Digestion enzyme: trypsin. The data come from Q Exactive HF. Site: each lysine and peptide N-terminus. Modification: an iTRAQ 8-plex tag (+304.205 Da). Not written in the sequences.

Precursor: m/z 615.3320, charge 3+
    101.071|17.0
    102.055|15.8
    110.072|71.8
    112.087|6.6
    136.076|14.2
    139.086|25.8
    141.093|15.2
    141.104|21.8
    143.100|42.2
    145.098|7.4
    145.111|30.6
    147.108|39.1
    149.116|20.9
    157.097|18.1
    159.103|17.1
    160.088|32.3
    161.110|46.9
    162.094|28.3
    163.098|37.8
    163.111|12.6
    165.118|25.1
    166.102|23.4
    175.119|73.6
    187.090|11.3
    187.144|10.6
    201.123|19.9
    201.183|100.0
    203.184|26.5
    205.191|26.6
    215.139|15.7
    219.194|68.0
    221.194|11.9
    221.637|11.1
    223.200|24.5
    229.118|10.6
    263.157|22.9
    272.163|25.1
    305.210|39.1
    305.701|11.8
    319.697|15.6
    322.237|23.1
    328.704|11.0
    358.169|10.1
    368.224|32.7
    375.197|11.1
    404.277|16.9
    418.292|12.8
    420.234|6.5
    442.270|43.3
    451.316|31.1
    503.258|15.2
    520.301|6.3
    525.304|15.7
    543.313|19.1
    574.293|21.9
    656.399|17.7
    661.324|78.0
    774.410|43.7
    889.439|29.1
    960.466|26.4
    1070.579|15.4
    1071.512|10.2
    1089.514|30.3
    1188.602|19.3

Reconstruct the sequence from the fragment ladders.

The 3+ precursor at m/z 615.3320 corresponds to a neutral mass of 1842.974 Da.

y series, read from the C-terminus, starting from water plus a proton (19.018):
y1 175.119: +156.101 = R
y3 375.197: +200.078 = a gap that may be A + E, or C + P (this step gives no order)
y4 503.258: +128.061 = Q
y5 574.293: +71.035 = A
y6 661.324: +87.031 = S
y7 774.410: +113.086 = L/I
y8 889.439: +115.029 = D
y9 960.466: +71.027 = A
y10 1089.514: +129.048 = E
From the final y ion to the whole peptide (MH+): 754.47 = residues left unassigned

From a start of one proton (1.007), the b ions read from the N-terminal end:
b1 442.270: +441.263 = H with the terminal +304.21
b2 543.313: +101.043 = T
b3 656.399: +113.086 = L/I
b 1070.579: +414.180 = residues left unassigned

The complement of y 1089.514 lies 99.08 from b 656.399: V

So far the sequence reads HTLVEADLSAQ[gap 200.078]R, with masses in place of the unread parts. Leu and Ile weigh the same, so both are written L.

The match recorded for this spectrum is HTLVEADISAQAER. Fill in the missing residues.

200.078: AE, 200.080 by calculation
Total: 1842.974 Da calculated, 1842.974 Da from the precursor.

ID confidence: 99%
Assignments:
175.12: y1
375.20: y3
503.26: y4
574.29: y5
661.32: y6
774.41: y7
889.44: y8
960.47: y9
1089.51: y10
442.27: b1
221.64: b1^2
543.31: b2
272.16: b2^2
656.40: b3
328.70: b3^2
1070.58: b7
358.17: y3-17
1071.51: y10-18
525.30: b2-18
263.16: b2-18^2
319.70: b3-18^2
101.07: Imm-Q
102.06: Imm-E
110.07: Imm-H
112.09: Imm-R-17
305.21: whole tag